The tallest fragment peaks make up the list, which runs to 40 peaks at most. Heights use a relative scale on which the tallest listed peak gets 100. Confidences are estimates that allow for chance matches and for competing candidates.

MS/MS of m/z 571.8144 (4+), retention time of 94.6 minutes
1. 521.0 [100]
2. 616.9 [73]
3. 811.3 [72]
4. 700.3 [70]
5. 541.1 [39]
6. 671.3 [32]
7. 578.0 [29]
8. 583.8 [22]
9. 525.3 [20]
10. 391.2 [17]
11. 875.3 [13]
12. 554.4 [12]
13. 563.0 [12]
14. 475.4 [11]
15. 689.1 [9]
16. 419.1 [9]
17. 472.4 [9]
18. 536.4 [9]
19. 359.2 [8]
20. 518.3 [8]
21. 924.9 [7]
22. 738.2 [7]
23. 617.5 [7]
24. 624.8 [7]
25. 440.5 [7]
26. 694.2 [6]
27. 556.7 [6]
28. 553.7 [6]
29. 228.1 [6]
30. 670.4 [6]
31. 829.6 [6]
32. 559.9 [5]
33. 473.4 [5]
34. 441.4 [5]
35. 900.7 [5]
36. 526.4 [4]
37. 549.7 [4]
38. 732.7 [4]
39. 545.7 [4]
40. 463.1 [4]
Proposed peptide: ADSYVQPFEIGKPIVSHVVAK
Est. probability: 0.99
Calculated monoisotopic mass: 2283.2263 Da | Mass error: +1.0 ppm | Matched intensity: 54% | Bonds covered: 7 of 20 | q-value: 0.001 | Neutral mass: 2283.228 Da
Peak labels: 616.9 y17+++; 811.3 y15++; 700.3 y19+++; 541.1 y15+++; 671.3 y18+++; 583.8 y16+++; 875.3 y16++; 475.4 y9++; 689.1 y13++; 419.1 b4-H2O; 536.4 b5 or y5-NH3; 518.3 b5-H2O

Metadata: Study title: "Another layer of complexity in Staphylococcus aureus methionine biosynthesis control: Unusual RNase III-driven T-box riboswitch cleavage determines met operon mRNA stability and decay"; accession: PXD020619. The sample analysed here came from Staphylococcus aureus subsp. aureus str. Newman. Protease used: trypsin. Fragmented using CID. Fragments were measured at unit resolution, so match them within 0.5 m/z.